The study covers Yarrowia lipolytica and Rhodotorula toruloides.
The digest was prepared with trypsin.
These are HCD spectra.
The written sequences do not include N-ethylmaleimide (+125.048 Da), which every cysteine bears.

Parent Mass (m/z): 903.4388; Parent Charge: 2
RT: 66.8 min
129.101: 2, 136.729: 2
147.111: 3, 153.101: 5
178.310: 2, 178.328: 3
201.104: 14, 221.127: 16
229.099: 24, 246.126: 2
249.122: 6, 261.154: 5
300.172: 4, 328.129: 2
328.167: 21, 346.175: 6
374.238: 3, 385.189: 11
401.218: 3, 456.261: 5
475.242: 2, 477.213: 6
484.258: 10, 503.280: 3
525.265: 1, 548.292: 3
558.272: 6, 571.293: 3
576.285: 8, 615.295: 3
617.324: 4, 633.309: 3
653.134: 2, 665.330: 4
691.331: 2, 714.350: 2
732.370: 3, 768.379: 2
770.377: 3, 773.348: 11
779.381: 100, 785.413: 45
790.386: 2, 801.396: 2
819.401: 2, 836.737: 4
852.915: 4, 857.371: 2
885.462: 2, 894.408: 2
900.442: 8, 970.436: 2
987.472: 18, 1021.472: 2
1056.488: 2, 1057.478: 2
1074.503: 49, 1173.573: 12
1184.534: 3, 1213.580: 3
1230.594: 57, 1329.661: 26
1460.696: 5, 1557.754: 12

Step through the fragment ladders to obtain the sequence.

Precursor (2+) at m/z 903.4388: neutral mass 1804.863 Da.

y ladder as read from the C-terminus, with water plus a proton (19.018) as the base:
y1 147.111: +128.093 = K
y2 261.154: +114.043 = N
y3 374.238: +113.084 = L/I
y4 503.280: +129.042 = E
y5 617.324: +114.044 = N
y7 785.413: +168.089 = a gap that may be A + P (this step gives no order)
y8 900.442: +115.029 = D
y9 987.472: +87.030 = S
y10 1074.503: +87.031 = S
y11 1173.573: +99.070 = V
y12 1230.594: +57.021 = G
y13 1329.661: +99.067 = V
y14 1460.696: +131.035 = M
y15 1557.754: +97.058 = P
Step from the last y ion to MH+: 248.12 = a gap that may be F + T (this step gives no order)

Stepping through the b ions from the N-terminus, beginning from a proton (1.007):
b2 249.122: +248.115 = a gap that may be F + T (this step gives no order)
b3 346.175: +97.053 = P
b4 477.213: +131.038 = M
b5 576.285: +99.072 = V
b6 633.309: +57.024 = G
b7 732.370: +99.061 = V
b8 819.401: +87.031 = S
b10 1021.472: +202.071 = a gap that may be A + M, or D + S (this step gives no order)

Result: (248.115 Da)PMVGVSSD(168.089 Da)NELNK, incomplete where a mass is shown. Any L could be I.

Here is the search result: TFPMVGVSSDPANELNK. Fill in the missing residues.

Gap 248.115 -> TF (248.116)
Gap 168.089 -> PA (168.090)
The whole peptide comes to 1804.867 Da, against 1804.863 measured.

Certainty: very strong, 99%
Ion assignments: 147.111: y(1) | 261.154: y(2) | 374.238: y(3) | 503.280: y(4) | 617.324: y(5) | 785.413: y(7) | 900.442: y(8) | 987.472: y(9) | 1074.503: y(10) | 1173.573: y(11) | 1230.594: y(12) | 1329.661: y(13) | 665.330: y(13)^2+ | 1460.696: y(14) | 1557.754: y(15) | 779.381: y(15)^2+ | 852.915: y(16)^2+ | 249.122: b(2) | 346.175: b(3) | 477.213: b(4) | 576.285: b(5) | 633.309: b(6) | 732.370: b(7) | 819.401: b(8) | 1021.472: b(10) | 129.101: y(1)-H2O | 768.379: y(7)-NH3 | 970.436: y(9)-NH3 | 1056.488: y(10)-H2O | 1057.478: y(10)-NH3 | 1213.580: y(12)-NH3 | 770.377: y(15)-H2O^2+ | 328.167: b(3)-H2O | 558.272: b(5)-H2O | 615.295: b(6)-H2O | 801.396: b(8)-H2O | 221.127: a(2) | 548.292: a(5) | 201.104: internal PM-CO | 229.099: internal PM | 385.189: internal PMVG | 484.258: internal PMVGV | 525.265: internal PANEL | 571.293: internal PMVGVS